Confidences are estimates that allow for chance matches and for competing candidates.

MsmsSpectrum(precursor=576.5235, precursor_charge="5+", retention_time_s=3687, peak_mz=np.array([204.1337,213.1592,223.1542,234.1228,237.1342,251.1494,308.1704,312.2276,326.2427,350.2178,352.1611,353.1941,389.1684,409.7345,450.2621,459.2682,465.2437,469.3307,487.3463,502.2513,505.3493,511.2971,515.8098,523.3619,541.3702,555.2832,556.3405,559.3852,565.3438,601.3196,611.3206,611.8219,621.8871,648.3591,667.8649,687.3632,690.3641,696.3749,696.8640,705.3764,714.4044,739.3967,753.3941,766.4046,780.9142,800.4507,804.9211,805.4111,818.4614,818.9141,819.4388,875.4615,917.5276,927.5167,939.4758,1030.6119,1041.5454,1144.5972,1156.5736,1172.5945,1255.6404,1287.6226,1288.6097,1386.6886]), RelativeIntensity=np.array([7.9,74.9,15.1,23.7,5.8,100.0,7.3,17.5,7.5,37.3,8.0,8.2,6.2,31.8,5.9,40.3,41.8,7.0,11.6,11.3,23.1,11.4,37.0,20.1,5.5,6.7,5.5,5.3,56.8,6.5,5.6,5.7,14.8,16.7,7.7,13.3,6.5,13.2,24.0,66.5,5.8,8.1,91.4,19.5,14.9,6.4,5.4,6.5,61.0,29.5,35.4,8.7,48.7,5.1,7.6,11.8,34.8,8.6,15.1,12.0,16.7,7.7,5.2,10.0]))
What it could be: {"LHVDPENFRLLGNMIVIVLGHH[Carbamidomethyl]LGK": "favoured", "LHVDPENFRLLGNMIVIVLGH[Carbamidomethyl]HLGK": "outside chance"}
Precursor neutral mass: 2877.581 Da
Annotation for the leading candidate: y2 (204.13) | internal-IV (213.16) | a2 (223.15) | internal-HV (237.13) | b2 (251.15) | internal-H[Carbamidomethyl]L (308.17) | internal-VIV (312.23) | internal-IVI (326.24) | b3 (350.22) | internal-HVD (352.16) | y6^2 (353.19) | internal-GHH[Carbamidomethyl] (389.17) | y7^2 (409.73) | y8^2 (459.27) | b4 (465.24) | internal-LGHH[Carbamidomethyl] (502.25) | y4 (511.30) | y9^2 (515.81) | y10^2 (565.34) | b10^2 (611.32) | b10^2 13C (611.82) | y11^2 (621.89) | y5 (648.36) | b11^2 (667.86) | b12-18^2 (687.36) | b12^2 (696.37) | y6 (705.38) | b13^2 (753.39) | y7 (818.46) | b14^2 (818.91) | b15^2 (875.46) | y8 (917.53) | y9 (1030.61)

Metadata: Experimental condition: material: lung. For digestion, trypsin was used. The experiment used HCD for fragmentation.